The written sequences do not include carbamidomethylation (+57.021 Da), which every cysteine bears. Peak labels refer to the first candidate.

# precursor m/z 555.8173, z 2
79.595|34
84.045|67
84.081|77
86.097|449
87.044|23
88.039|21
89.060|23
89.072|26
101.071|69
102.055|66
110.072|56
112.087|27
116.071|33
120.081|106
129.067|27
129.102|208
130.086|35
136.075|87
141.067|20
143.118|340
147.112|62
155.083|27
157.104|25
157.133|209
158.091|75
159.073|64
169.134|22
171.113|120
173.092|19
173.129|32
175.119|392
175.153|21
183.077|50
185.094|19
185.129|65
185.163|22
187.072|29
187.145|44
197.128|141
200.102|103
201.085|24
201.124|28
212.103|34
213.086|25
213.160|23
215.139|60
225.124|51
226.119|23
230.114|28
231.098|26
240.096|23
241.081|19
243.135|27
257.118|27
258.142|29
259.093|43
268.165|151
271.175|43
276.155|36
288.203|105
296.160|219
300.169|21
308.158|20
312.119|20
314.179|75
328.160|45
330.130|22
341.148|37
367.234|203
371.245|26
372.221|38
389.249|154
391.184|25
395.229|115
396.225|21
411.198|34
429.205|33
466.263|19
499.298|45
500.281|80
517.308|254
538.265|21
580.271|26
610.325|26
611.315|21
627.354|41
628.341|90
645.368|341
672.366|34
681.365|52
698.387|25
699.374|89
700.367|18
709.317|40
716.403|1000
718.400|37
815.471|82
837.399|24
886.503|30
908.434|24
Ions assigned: y1 = 175.119, y2 = 288.203, y3 = 389.249, y4 = 517.308, y5 = 645.368, y6 = 716.403, y7 = 815.471, y8 = 886.503, b2 = 225.124, b3 = 296.160, b4 = 395.229, b5 = 466.263, y1-17 = 158.091, y2-17 = 271.175, y3-17 = 372.221, y4-18 = 499.298, y4-17 = 500.281, y5-18 = 627.354, y5-17 = 628.341, y5-18(2+) = 314.179, y6-18 = 698.387, y6-17 = 699.374, a1 = 84.045, a2 = 197.128, a3 = 268.165, a4 = 367.234, internal-AV-28 = 143.118, internal-LA-28 = 157.133, internal-AV = 171.113, internal-LA = 185.129, internal-TL-28 = 187.145, internal-AQ = 200.102, internal-QT-18 = 212.103, internal-TL = 215.139, internal-QT = 230.114, internal-AQQ = 328.160, internal-AQQT = 429.205, immonium L/I = 86.097, immonium Q = 101.071, immonium R-17 = 112.087
Peptide matches:
  (pyro)-QLAVAQQTLR, 99%
Chemical formula: C48H83N15O15
Precursor mass error: +0.7 ppm
Bond coverage: 8 of 9
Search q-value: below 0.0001
Residues the ladder does not order: Q1-L2

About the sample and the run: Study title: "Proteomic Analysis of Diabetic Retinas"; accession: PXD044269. Species of origin: Mus musculus. Experimental condition: strain: C57BL/6J; material: retina; extract: global proteome (no glycan enrichment). The digest was prepared with trypsin. Precursors were fragmented using HCD; instrument: LTQ Orbitrap Velos.